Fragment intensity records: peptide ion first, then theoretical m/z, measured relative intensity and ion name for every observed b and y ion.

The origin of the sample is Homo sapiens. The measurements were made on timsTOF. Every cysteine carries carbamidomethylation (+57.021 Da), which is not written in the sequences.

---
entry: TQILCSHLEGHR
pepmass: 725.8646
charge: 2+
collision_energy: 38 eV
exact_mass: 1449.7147
mzs: [230.114, 343.198, 369.199, 456.282, 611.326, 616.312, 748.385, 835.417, 995.448, 1082.530, 1108.532]
intensities: [7144, 3979, 10000, 5000, 4185, 8569, 7754, 4592, 2142, 5308, 3264]
ion: ["b(2)", "b(3)", "y(3)", "b(4)", "y(5)", "b(5)", "y(6)", "y(7)", "y(8)", "b(9)", "y(9)"]

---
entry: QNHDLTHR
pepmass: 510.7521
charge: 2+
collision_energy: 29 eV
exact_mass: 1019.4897
mzs: [312.178, 526.310, 608.279, 641.337, 778.395, 892.438]
intensities: [4456, 7827, 6958, 3696, 10000, 6411]
ion: ["y(2)", "y(4)", "b(5)", "y(5)", "y(6)", "y(7)"]

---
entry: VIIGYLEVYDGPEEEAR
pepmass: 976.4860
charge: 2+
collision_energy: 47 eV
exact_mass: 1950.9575
mzs: [546.329, 787.358, 788.455, 887.524, 902.385, 1065.448, 1164.517]
intensities: [10000, 6763, 7549, 8237, 5586, 8530, 8237]
ion: ["b(5)", "y(7)", "b(7)", "b(8)", "y(8)", "y(9)", "y(10)"]

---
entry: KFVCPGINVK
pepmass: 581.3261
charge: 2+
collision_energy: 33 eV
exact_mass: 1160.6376
mzs: [530.330, 535.270, 627.382, 689.344, 787.413, 802.428, 886.482, 916.471, 1015.539, 1033.550]
intensities: [2661, 1835, 4678, 7158, 9268, 10000, 4404, 5044, 4954, 4587]
ion: ["y(5)", "b(4)", "y(6)", "b(6)", "y(7)", "b(7)", "y(8)", "b(8)", "b(9)", "y(9)"]

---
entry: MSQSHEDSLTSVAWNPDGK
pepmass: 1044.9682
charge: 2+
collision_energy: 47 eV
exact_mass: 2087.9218
mzs: [416.214, 530.257, 571.229, 700.272, 787.373, 815.299, 1074.521, 1116.463]
intensities: [10000, 3845, 5898, 5898, 5557, 5469, 2222, 3333]
ion: ["y(4)", "y(5)", "b(5)", "b(6)", "y(7)", "b(7)", "y(10)", "b(10)"]

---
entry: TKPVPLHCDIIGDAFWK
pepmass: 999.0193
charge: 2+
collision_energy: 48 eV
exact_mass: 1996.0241
mzs: [333.192, 426.271, 773.467, 836.430, 1161.609, 1571.767]
intensities: [7354, 10000, 9707, 8237, 5293, 5293]
ion: ["y(2)", "b(4)", "b(7)", "y(7)", "b(10)", "y(13)"]

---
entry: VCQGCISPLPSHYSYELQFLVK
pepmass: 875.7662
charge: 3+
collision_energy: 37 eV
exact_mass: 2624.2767
mzs: [246.181, 260.106, 388.165, 563.811, 605.217, 713.872, 747.476, 757.388, 793.858, 805.333, 805.914, 875.390, 910.983, 954.499, 1011.041, 1015.470, 1039.582, 1091.056, 1126.614, 1183.596, 1289.678]
intensities: [3767, 6592, 10000, 4565, 2610, 724, 4856, 6958, 2681, 4639, 3406, 2391, 5654, 4421, 4348, 3115, 2681, 6812, 724, 4565, 2898]
ion: ["y(2)", "b(2)", "b(3)", "y(9)++", "b(5)", "y(11)++", "y(6)", "y(12)++", "b(14)++", "b(7)", "y(13)++", "b(15)++", "y(15)++", "y(16)++", "y(17)++", "b(9)", "y(8)", "y(18)++", "y(9)", "y(20)++", "y(10)"]

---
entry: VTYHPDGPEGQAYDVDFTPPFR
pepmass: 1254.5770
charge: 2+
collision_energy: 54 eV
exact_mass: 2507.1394
mzs: [322.187, 501.246, 516.293, 617.341, 713.325, 764.409, 879.436, 978.504, 996.442, 1093.531, 1256.595]
intensities: [3440, 10000, 4180, 5557, 2222, 2964, 3386, 3228, 2434, 2487, 8149]
ion: ["y(2)", "b(4)", "y(4)", "y(5)", "b(6)", "y(6)", "y(7)", "y(8)", "b(9)", "y(9)", "y(10)"]

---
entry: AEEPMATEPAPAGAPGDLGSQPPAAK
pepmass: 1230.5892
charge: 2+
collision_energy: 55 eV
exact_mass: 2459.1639
mzs: [289.187, 386.240, 483.293, 558.223, 730.308, 859.350, 868.489, 1027.440, 1137.590, 1601.828]
intensities: [5981, 7744, 10000, 7158, 5000, 1274, 5293, 4119, 2844, 4216]
ion: ["y(3)", "y(4)", "y(5)", "b(5)", "b(7)", "b(8)", "y(9)", "b(10)", "y(12)", "y(18)"]

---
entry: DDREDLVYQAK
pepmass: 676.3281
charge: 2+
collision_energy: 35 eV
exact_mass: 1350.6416
mzs: [509.272, 608.340, 721.424, 843.384, 1006.448, 1134.506, 1205.543]
intensities: [4568, 3535, 3965, 4312, 8877, 10000, 2069]
ion: ["y(4)", "y(5)", "y(6)", "b(7)", "b(8)", "b(9)", "b(10)"]

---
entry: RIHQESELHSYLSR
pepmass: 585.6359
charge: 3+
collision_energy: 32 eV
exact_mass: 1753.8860
mzs: [268.159, 332.680, 375.235, 381.698, 407.251, 440.717, 497.259, 535.310, 538.298, 565.789, 609.305, 625.330, 664.353, 751.385, 762.389, 790.894, 875.473, 880.427, 993.511, 1004.516, 1091.548]
intensities: [5728, 4465, 5049, 5679, 2524, 5483, 3933, 2233, 3350, 3835, 3884, 10000, 1068, 1844, 6797, 2233, 2136, 1796, 3350, 3108, 2766]
ion: ["b(4)++", "b(5)++", "y(3)", "y(6)++", "b(3)", "b(7)++", "b(8)++", "b(4)", "y(4)", "b(9)++", "b(10)++", "y(5)", "b(5)", "b(6)", "y(6)", "b(13)++", "y(7)", "b(7)", "b(8)", "y(8)", "y(9)"]